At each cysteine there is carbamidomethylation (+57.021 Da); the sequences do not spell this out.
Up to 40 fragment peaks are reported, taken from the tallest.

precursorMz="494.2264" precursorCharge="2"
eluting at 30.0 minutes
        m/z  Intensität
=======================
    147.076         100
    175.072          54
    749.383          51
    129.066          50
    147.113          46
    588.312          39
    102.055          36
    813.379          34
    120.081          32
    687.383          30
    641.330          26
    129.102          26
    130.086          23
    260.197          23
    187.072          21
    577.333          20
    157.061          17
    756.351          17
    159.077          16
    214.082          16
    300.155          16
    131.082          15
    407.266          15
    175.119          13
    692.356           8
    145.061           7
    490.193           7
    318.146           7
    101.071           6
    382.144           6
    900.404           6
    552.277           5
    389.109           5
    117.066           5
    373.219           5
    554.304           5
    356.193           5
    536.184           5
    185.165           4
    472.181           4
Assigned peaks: 117.07 is internal SG-CO, 120.08 is F immonium, 129.10 is y1-H2O, 130.09 is y1-NH3, 145.06 is internal SG, 147.08 is a2, 147.11 is y1, 157.06 is b2-H2O, 175.07 is b2, 214.08 is b3-H2O, 260.20 is y2, 382.14 is internal SM(+15.99)F, 407.27 is y3, 554.30 is y4, 577.33 is y5-CH4SO, 641.33 is y5, 692.36 is y6-CH4SO, 749.38 is y7-CH4SO, 756.35 is y6, 813.38 is y7, 900.40 is y8
Match: SSGDSM(+15.99)FIK
Estimated confidence: 99%
PTMs: oxidation on M6
Calculated monoisotopic mass: 986.4379 Da
Matched intensity: 65%
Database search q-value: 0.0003
Source protein: Cubilin (CUBN, O60494)
Location: 1250-1258
Species: Homo sapiens
Measured neutral mass: 986.438 Da
Residues the ladder does not order: none
Likely interfering peptide: DALVSQPTR [z=2] - 175.12 is y1, 187.07 is b2, 300.16 is b3, 373.22 is y3, 588.31 is y5, 687.38 is y6

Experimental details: Sample organism: Homo sapiens. The study asks whether proteolytic degradation of podocyte cytoskeletal proteins in kidneys donated after brain death relates to post-transplant graft dysfunction. Pooled donor kidney biopsies from suboptimal and good outcome groups were separated by SDS-PAGE, and gel lanes were cut into slices for protein topography and migration analysis (PROTOMAP). Each pool was run in two aliquot lanes. Sample conditions: run type: fraction series; material: kidney cortex biopsy, pooled; fraction: gel slice 03. Digested with trypsin. Instrument = Q Exactive HF.